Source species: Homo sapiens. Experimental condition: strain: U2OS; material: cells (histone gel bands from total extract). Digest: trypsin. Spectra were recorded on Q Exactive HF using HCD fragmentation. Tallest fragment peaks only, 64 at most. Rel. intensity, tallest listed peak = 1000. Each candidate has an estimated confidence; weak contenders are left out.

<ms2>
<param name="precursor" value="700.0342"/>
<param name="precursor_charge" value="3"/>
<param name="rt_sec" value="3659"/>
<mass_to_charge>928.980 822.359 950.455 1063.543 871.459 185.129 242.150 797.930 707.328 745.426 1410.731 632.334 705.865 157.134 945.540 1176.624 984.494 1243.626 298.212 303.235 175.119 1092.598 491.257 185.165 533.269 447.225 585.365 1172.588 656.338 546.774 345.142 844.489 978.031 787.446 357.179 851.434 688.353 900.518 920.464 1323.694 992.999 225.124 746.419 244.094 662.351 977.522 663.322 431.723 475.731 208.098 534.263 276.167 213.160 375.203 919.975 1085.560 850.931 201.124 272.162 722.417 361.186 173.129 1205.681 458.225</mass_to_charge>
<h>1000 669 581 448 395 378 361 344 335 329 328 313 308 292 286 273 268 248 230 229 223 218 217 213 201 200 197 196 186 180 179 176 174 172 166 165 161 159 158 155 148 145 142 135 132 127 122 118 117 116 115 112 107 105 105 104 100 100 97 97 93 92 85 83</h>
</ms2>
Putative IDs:
  LQDFK[Propionyl]SFLLKDSETSQR, 90%
Elemental formula: C93H148N24O31
Calculated monoisotopic mass: 2097.0742 Da
Error: +3.1 ppm
Intensity explained: 52%
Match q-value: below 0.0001
From protein: Serine hydroxymethyltransferase, mitochondrial (SHMT2, P34897)
Precursor neutral mass: 2097.081 Da
Ion assignments: y1 175.119, y4 491.257, y6 707.328, y7 822.359, y8 950.455, y8 2+ 475.731, y9 1063.543, y10 1176.624, y11 1323.694, y11 2+ 662.351, y12 1410.731, y12 2+ 705.865, y13 2+ 797.930, y14 2+ 871.459, y15 2+ 928.980, y16 2+ 992.999, b2 242.150, b3 357.179, y15-H2O 2+ 919.975, y15-NH3 2+ 920.464, y16-NH3 2+ 984.494, b2-NH3 225.124, int(QD) 244.094, int(K[Propionyl]S) 272.162, int(DFK[Propionyl]) 447.225